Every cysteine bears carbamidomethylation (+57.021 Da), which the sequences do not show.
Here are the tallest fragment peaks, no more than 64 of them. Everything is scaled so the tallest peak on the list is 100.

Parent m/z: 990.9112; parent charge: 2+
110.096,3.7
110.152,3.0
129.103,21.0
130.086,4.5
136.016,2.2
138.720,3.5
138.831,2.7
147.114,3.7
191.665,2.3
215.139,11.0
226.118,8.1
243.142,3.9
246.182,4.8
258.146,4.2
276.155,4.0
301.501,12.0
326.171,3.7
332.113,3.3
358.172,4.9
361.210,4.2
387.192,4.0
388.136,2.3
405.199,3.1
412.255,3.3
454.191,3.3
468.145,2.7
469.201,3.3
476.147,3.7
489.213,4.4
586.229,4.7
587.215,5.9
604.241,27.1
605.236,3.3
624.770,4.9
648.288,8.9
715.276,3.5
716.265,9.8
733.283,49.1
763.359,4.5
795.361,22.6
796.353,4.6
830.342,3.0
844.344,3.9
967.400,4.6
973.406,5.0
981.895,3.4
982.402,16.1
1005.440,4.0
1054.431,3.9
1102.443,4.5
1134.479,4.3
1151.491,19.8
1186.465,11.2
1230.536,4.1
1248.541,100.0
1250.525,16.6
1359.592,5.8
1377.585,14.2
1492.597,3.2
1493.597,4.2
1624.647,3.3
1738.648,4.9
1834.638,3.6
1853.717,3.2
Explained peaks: y1 +K (147.114), y2 +E (276.155), y3 +E (405.199), y6 +GGE (648.288), y7 +F (795.361), y9 +GD (967.400), y10 +S (1054.431), y11 +P (1151.491), y12 +P (1248.541), y12++ (624.770), y13 +E (1377.585), y14 +D (1492.597), y16 +DM (1738.648), b2 +KN (243.142), b3 +D (358.172), b4 +M (489.213), b5 +D (604.241), b6 +E (733.283), b7 +P (830.342), b11 (1186.465), y1-H2O (129.103), y1-NH3 (130.086), y2-H2O (258.146), y3-H2O (387.192), y11-NH3 (1134.479), y12-H2O (1230.536), y13-H2O (1359.592), b2-NH3 (226.118), b5-H2O (586.229), b5-NH3 (587.215), b6-H2O (715.276), b6-NH3 (716.265), b16-H2O++ (844.344), prec-H2O++ (981.895), prec-NH3++ (982.402), internal EEE (388.136), internal PPSGD (454.191), internal NDMD (476.147), y14 isotope (1493.597)
Call: KNDMDEPPSGDFGGEEEK
Posterior probability: 99%
Next best: none in contention
Modified residues: none
Calculated mass: 1979.8055 Da
Backbone bonds with an ion: 13 of 17
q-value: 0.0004
Species: Gallus gallus
Order not shown by the fragments: K1-N2, G10-D11, G13-E15

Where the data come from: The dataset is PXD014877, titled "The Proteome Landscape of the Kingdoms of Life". Recorded for this sample: organism: Gallus gallus; fraction: high-pH fraction 7. Cleavage enzyme: trypsin. The measurements used Q Exactive as the mass spectrometer and HCD for fragmentation.